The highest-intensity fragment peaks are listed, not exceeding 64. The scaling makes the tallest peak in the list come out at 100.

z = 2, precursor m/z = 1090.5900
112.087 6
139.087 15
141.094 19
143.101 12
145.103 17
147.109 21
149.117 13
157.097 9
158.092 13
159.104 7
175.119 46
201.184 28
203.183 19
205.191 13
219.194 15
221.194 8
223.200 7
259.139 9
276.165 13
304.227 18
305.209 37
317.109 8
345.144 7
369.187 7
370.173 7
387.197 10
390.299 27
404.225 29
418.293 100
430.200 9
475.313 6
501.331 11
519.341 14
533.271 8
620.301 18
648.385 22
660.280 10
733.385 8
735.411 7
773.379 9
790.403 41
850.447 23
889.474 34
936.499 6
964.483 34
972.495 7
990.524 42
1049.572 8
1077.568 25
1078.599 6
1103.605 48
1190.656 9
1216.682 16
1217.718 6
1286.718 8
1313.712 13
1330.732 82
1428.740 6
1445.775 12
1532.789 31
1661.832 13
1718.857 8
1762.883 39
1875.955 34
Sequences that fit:
1. [+304.2054]-ITESDNILTVGLSEQTR 99%
Mods: an iTRAQ 8-plex tag on the N-terminus
Calculated mass: 2179.1639 Da
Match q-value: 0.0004
Protein: Large ribosomal subunit protein uL6c (rpl6, A0T0J3)
Assignments: y_1 = 175.119 | y_2 = 276.165 | y_3 = 404.225 | y_4 = 533.271 | y_5 = 620.301 | y_6 = 733.385 | y_7 = 790.403 | y_8 = 889.474 | y_9 = 990.524 | y_10 = 1103.605 | y_11 = 1216.682 | y_12 = 1330.732 | y_13 = 1445.775 | y_14 = 1532.789 | y_15 = 1661.832 | y_16 = 1762.883 | b_1 = 418.293 | b_2 = 519.341 | b_3 = 648.385 | b_4 = 735.411 | b_5 = 850.447 | b_6 = 964.483 | b_7 = 1077.568 | b_8 = 1190.656 | y_1-NH3 = 158.092 | y_2-NH3 = 259.139 | y_3-NH3 = 387.197 | y_7-NH3 = 773.379 | y_12-NH3 = 1313.712 | y_13-NH3 = 1428.740 | b_2-H2O = 501.331 | a_1 = 390.299 | a_6 = 936.499 | a_7 = 1049.572 | VG internal = 157.097 | SDN internal = 317.109 | immonium R-NH3 = 112.087

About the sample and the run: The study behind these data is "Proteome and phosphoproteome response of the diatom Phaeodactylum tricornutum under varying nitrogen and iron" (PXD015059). Species: Phaeodactylum tricornutum. Experimental condition: material: cells. Cleavage enzyme: trypsin. Which instrument? LTQ Orbitrap Velos.